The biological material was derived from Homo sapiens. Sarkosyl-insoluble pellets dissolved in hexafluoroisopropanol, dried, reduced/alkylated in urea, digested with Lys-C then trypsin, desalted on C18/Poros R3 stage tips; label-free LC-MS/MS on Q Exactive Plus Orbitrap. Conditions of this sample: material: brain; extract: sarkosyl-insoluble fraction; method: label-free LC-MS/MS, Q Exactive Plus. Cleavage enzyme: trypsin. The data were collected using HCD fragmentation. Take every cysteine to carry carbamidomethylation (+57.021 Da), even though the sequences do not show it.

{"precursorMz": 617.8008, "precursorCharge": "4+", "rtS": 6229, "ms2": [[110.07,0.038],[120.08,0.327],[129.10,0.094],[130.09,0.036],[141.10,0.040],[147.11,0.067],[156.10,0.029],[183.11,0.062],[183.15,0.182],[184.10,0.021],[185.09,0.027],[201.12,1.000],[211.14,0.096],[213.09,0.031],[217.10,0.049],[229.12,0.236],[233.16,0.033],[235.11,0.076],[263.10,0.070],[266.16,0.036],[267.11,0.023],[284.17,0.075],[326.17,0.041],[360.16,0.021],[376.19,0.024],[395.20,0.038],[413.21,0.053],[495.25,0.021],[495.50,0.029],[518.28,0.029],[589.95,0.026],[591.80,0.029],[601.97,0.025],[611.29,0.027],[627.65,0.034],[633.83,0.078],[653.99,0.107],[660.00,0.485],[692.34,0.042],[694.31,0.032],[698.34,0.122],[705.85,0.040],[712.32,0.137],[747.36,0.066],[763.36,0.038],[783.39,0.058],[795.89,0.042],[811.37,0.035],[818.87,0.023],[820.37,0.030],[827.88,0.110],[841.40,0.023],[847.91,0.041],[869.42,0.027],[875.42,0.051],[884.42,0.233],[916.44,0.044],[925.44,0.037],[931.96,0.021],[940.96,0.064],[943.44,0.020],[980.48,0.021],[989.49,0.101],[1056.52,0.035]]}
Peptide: DLFDPIIEDRHGGYKPSDEHK, 0.99
Mass error: -1.1 ppm
Bonds covered: 12 of 20
Organism: Homo sapiens
Neutral mass: 2467.174 Da
Stretches of unproven order: D1-L2, R10-K15, P16-D18
Matched peaks: 110.07 H immonium; 120.08 F immonium; 129.10 y(1)-H2O; 130.09 y(1)-NH3; 147.11 y(1); 183.15 internal-PI-CO; 185.09 internal-PS; 201.12 a(2); 211.14 internal-PI; 213.09 internal-DP; 229.12 b(2); 235.11 internal-FD-CO; 263.10 internal-FD; 266.16 y(2)-H2O; 267.11 internal-EH; 284.17 y(2); 326.17 internal-DPI; 360.16 internal-FDP; 376.19 b(3); 395.20 y(3)-H2O; 413.21 y(3); 589.95 y(15)^3+; 627.65 y(16)^3+; 660.00 y(17)^3+; 694.31 y(6)-H2O; 698.34 y(18)^3+; 705.85 y(12)^2+; 712.32 y(6); 747.36 y(19)^3+; 763.36 y(13)^2+; 818.87 y(14)-H2O^2+; 827.88 y(14)^2+; 875.42 y(15)-H2O^2+; 884.42 y(15)^2+; 931.96 y(16)-H2O^2+; 940.96 y(16)^2+; 980.48 y(17)-H2O^2+; 989.49 y(17)^2+